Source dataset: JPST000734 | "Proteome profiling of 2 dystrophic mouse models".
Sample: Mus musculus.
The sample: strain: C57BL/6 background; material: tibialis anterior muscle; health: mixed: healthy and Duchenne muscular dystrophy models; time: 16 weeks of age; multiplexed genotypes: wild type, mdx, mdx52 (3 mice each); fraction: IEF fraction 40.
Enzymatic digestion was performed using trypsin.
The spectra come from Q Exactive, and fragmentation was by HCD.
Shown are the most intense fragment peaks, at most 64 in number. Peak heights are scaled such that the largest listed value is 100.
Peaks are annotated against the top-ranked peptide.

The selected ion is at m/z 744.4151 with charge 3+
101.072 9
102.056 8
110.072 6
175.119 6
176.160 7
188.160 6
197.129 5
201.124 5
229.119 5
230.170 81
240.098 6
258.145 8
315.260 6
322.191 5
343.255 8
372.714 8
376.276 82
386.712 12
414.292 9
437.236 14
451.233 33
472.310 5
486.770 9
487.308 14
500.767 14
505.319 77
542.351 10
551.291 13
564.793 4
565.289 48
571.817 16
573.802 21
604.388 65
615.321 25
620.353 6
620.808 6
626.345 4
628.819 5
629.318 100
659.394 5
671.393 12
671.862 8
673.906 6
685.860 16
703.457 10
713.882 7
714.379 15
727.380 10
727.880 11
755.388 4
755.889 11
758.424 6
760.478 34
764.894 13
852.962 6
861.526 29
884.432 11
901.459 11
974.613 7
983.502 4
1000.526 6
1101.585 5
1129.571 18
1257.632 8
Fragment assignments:
  101.072 imm(Q)
  102.056 imm(E)
  201.124 internal EV-28
  229.119 internal EV
  230.170 cleaved tag
  258.145 internal TGV
  322.191 b3^2+
  376.276 y1
  386.712 b4^2+
  451.233 b5^2+
  487.308 y2-18
  500.767 b6^2+
  505.319 y2
  565.289 b7^2+
  604.388 y3
  620.808 b8-17^2+
  626.345 b3-17
  629.318 b8^2+
  685.860 b9^2+
  703.457 y4
  727.380 b10-18^2+
  727.880 b10-18^2+ M+1
  755.388 b4-17
  755.889 b11-18^2+
  760.478 y5
  764.894 b11^2+
  861.526 y6
  884.432 b5-17
  901.459 b5
  974.613 y7
  983.502 b6-17
  1000.526 b6
  1129.571 b7
  1257.632 b8
Sequences that fit:
#1 [+229.1629]-QREEEVEQLTGVVEK[+229.1629] (98%)
Modifications: a TMT 6/10/11-plex tag on the N-terminus and a TMT 6/10/11-plex tag on K15 | Molecular formula: C90[13C]8H165N23[15N]2O33 | Precursor error: +1.1 ppm | Matched intensity: 75% | Backbone bonds with an ion: 12 of 14 | Taxon: Mus musculus | Stretches of unproven order: Q1-E3